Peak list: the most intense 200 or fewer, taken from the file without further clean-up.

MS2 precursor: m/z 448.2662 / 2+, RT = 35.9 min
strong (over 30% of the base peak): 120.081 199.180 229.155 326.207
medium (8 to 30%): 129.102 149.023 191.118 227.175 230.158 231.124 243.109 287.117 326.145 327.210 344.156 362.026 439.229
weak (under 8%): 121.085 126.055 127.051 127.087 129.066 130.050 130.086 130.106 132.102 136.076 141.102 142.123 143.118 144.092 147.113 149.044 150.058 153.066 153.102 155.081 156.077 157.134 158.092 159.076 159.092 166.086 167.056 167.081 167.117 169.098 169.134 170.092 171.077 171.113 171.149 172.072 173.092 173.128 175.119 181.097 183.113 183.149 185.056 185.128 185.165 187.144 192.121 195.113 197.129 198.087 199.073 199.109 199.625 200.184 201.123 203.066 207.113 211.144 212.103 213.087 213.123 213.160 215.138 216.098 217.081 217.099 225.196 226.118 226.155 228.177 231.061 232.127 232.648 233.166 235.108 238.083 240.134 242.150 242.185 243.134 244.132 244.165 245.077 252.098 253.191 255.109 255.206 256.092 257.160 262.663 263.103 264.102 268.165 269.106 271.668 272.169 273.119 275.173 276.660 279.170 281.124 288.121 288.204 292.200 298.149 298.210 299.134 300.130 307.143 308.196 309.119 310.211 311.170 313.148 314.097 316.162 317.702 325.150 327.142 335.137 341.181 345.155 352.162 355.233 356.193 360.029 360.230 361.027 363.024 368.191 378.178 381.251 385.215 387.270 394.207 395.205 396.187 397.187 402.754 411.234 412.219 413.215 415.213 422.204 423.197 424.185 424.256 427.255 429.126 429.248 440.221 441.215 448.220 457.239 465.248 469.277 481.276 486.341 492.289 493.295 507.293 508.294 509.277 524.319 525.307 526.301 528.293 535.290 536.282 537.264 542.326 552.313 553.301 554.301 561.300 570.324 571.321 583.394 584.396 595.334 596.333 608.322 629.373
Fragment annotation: no ion series assigned
Likeliest peptide: no peptide assigned
Precursor neutral mass: 894.518 Da

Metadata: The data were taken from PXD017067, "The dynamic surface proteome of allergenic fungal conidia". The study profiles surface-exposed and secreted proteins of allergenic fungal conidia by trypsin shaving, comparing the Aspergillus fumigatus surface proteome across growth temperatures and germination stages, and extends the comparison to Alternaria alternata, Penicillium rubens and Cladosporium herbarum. Conditions of this sample: organism: Alternaria alternata; material: resting conidia. Digestion of the proteins employed trypsin. Instrument for these spectra: Q Exactive.